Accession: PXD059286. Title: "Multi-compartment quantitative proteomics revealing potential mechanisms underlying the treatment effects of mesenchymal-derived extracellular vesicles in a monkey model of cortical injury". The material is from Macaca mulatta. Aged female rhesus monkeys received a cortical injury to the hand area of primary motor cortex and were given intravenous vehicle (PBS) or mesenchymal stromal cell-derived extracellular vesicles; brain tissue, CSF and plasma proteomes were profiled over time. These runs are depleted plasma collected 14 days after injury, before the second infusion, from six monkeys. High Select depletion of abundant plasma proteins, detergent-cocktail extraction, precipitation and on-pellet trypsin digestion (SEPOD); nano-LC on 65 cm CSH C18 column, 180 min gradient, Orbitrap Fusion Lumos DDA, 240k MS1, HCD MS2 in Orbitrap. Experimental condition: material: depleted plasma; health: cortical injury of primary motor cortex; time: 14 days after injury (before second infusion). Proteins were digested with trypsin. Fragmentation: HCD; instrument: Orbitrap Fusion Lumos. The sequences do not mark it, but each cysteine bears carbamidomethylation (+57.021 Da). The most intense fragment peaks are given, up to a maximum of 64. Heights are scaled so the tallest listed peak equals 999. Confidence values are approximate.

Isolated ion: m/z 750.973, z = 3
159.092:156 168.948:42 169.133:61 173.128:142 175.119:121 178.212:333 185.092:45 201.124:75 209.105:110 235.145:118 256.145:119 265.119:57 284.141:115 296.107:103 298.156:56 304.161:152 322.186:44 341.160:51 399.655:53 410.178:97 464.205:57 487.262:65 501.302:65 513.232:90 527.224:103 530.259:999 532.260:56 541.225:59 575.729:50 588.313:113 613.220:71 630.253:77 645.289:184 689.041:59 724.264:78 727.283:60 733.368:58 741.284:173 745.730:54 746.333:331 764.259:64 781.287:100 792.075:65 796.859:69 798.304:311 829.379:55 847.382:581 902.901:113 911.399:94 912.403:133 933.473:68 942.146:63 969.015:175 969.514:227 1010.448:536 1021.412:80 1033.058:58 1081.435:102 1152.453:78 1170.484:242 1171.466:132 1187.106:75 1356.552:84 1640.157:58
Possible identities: {"NPDNDGQGPWCYTTDPEER": "99%"}
Mods: only the fixed ones
Theoretical neutral mass: 2249.8920 Da
Bond coverage: 12 of 18
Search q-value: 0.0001
From protein: Plasminogen (PLG, P12545)
Protein positions: 154-172
Species: Macaca mulatta
Observed mass: 2249.897 Da
Order not fixed by the main ion series: N1-G6, P16-E17
Identified fragments:
- y(4), 530.259
- y(7), 847.382
- y(8), 1010.448
- y(6), 746.333
- b(8), 798.304
- y(9), 1170.484
- y(5), 645.289
- b(7), 741.284
- immonium W, 159.092
- y(2), 304.161
- y(1), 175.119
- internal PW-CO, 256.145
- internal PW, 284.141
- b(10), 1081.435
- b(8)-NH3, 781.287
- y(4)-NH3, 513.232
- y(10), 1356.552
- b(7)-NH3, 724.264
- y(9)-H2O, 1152.453
- b(6), 613.220
- internal YT, 265.119
- y(7)-H2O, 829.379
- internal GPW, 341.160